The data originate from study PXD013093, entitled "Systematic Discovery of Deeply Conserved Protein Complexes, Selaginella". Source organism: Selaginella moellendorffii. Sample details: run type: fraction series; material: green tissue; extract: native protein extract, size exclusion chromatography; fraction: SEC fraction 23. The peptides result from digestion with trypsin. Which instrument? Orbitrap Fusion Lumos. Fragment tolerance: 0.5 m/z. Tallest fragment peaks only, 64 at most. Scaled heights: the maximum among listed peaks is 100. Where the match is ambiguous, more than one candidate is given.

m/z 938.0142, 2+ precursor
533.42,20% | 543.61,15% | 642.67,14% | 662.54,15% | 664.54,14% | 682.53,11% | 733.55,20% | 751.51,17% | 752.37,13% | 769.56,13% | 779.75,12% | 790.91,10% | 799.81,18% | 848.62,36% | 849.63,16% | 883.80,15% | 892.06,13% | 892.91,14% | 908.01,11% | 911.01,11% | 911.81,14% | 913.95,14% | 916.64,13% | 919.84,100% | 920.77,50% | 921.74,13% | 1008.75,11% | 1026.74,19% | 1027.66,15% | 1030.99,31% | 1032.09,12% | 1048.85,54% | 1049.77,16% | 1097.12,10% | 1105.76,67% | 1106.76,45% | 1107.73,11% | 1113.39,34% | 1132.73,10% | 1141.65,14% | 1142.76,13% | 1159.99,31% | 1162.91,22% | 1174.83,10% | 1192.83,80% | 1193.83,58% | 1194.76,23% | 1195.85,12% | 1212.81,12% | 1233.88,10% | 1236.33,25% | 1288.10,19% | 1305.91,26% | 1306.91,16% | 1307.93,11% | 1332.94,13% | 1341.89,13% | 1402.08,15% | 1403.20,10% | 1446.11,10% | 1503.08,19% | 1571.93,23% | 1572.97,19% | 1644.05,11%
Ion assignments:
ion	m/z
y5	543.61
y6 +V	642.67
y8 +QI	883.80
y9 +F	1030.99
y10 +E	1159.99
y11 +Q	1288.10
y12 +N	1402.08
b11	1233.88
b12 +V	1332.94
b13 +L	1446.11
y13 or b14	1503.08
y9 iso1	1032.09
y12 iso1	1403.20
Peptide: PSSTTNQEFQIVLGILK - fairly high, 90%
Chemical formula: C84H139N21O27 | Calculated mass: 1874.0149 Da | Error: -0.6 ppm | Bond coverage: 8 of 16 | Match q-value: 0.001 | Source protein: Adenosylhomocysteinase (SELMODRAFT_158886, D8SW83)